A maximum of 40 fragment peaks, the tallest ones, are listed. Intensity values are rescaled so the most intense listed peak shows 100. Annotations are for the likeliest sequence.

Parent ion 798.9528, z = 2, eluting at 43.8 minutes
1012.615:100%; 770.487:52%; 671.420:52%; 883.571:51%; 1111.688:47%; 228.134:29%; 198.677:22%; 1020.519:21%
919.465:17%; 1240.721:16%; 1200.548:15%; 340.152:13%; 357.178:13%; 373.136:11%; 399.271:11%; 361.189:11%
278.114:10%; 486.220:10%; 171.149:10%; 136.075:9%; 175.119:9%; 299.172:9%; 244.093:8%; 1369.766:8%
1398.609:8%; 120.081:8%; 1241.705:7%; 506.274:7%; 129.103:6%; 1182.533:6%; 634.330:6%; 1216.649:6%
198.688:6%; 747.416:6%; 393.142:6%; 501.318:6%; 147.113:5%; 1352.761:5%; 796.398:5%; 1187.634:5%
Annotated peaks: 129.103: y1-H2O; 147.113: y1; 228.134: b2; 244.093: int(NE); 340.152: b3-NH3; 357.178: b3; 373.136: int(NEE); 486.220: b4; 501.318: y4; 671.420: y6; 770.487: y7; 883.571: y8; 1012.615: y9; 1111.688: y10; 1240.721: y11; 1369.766: y12
Peptide: LNEEVEIVGIRPTK
Reliability: 99%
Modifications: none; Formula: C70H121N19O23; Calculated monoisotopic mass: 1595.8883 Da; Precursor error: +1.7 ppm

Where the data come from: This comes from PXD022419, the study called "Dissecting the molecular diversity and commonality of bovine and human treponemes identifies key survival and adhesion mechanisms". Conditions of this sample: organism: Treponema phagedenis; material: cell pellet. Digestion enzyme: trypsin. MS instrument: Q Exactive.